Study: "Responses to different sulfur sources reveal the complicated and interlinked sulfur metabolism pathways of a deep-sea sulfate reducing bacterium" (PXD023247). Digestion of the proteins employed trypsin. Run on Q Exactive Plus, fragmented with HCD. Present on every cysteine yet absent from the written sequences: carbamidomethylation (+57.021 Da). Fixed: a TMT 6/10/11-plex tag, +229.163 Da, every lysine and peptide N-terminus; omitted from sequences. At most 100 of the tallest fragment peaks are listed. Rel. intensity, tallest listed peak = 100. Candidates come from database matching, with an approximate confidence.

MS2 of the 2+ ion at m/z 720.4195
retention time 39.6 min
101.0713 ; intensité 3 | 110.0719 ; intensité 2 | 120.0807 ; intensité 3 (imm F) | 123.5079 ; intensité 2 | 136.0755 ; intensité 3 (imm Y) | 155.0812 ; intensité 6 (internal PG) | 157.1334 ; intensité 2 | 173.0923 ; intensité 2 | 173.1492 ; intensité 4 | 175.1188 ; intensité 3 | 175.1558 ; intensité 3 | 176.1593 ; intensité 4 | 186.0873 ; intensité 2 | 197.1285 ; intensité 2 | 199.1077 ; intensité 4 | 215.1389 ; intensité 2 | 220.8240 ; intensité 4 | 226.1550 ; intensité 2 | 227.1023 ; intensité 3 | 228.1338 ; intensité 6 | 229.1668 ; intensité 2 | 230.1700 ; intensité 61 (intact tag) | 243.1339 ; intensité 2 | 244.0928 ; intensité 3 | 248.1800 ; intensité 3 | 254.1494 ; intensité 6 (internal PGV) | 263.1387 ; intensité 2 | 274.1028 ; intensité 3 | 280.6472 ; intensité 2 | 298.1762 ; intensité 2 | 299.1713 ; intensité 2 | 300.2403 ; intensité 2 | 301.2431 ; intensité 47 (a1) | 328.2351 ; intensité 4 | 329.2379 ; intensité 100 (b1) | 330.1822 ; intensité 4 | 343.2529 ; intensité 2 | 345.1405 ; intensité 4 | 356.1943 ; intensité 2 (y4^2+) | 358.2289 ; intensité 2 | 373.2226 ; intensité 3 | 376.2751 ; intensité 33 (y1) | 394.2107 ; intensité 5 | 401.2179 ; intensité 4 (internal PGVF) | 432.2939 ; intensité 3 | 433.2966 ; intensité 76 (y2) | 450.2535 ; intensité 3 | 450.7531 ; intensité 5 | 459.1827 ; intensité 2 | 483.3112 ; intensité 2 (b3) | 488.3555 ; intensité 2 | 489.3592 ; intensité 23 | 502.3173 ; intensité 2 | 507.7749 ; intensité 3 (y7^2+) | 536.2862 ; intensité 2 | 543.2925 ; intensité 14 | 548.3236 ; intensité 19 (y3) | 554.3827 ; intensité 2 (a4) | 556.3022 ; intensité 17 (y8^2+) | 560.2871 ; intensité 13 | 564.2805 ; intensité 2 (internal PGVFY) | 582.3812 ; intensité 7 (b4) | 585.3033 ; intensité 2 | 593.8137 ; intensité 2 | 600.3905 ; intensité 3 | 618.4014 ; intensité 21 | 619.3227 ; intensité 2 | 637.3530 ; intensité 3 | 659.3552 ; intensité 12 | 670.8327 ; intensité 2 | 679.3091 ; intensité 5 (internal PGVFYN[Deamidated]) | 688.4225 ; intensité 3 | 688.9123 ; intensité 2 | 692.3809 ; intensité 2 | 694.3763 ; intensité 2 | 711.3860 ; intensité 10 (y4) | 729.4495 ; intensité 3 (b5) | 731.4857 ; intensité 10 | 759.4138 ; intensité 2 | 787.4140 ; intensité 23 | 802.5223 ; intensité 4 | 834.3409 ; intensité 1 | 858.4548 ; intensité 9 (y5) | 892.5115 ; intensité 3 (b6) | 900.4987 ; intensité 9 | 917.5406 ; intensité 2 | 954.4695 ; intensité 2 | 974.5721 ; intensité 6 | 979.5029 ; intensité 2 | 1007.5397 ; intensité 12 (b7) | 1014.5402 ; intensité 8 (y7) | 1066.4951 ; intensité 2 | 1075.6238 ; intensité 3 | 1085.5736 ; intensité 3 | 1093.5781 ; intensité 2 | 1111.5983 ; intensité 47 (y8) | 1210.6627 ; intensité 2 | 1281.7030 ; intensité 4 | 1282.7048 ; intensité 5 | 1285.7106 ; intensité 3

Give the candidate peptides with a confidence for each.
VPGVFYN[Deamidated]GK
Assignment confidence: 0.99

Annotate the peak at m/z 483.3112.
It is b3 at m/z 483.3112: the first 3 residues (VPG), charge 1+.

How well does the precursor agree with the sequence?
We calculate m/z 720.4186, so the error is +1.3 ppm.

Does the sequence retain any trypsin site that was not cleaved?
Zero.